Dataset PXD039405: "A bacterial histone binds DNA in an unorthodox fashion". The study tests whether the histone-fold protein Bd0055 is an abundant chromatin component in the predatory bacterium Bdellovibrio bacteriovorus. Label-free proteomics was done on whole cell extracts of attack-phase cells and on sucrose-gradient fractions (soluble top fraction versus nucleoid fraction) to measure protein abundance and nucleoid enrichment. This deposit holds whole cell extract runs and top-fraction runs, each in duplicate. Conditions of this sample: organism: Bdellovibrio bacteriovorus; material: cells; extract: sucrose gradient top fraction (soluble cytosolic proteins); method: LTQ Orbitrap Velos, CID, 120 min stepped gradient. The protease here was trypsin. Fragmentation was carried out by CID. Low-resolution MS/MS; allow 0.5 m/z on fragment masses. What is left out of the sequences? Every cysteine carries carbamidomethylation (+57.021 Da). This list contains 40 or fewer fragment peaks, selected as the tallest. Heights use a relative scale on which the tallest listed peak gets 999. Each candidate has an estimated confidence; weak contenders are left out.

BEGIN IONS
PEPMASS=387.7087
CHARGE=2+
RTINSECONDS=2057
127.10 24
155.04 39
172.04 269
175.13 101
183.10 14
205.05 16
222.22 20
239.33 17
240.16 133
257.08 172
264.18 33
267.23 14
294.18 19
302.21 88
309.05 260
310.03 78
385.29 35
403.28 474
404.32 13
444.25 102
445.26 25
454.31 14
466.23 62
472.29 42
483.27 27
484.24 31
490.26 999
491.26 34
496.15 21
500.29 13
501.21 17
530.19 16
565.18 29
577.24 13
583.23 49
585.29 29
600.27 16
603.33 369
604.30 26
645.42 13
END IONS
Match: GNLSEVR (confident, 99%)
Elemental formula: C31H55N11O12
Mass error: -0.4 ppm
Bonds covered: 5 of 6
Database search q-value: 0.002
Neutral mass: 773.403 Da
Residues the ladder does not order: G1-N2
Peaks accounted for:
175.13: y1 +R
403.28: y3 +EV
490.26: y4 +S
603.33: y5 +L
302.21: y5++
172.04: b2 +GN
501.21: b5 +LSE
600.27: b6 +V
385.29: y3-H2O
472.29: y4-H2O
585.29: y5-H2O
155.04: b2-NH3
483.27: b5-H2O
484.24: b5-NH3
583.23: b6-NH3
257.08: a3 or y2-NH3
404.32: y3 13C
491.26: y4 13C
604.30: y5 13C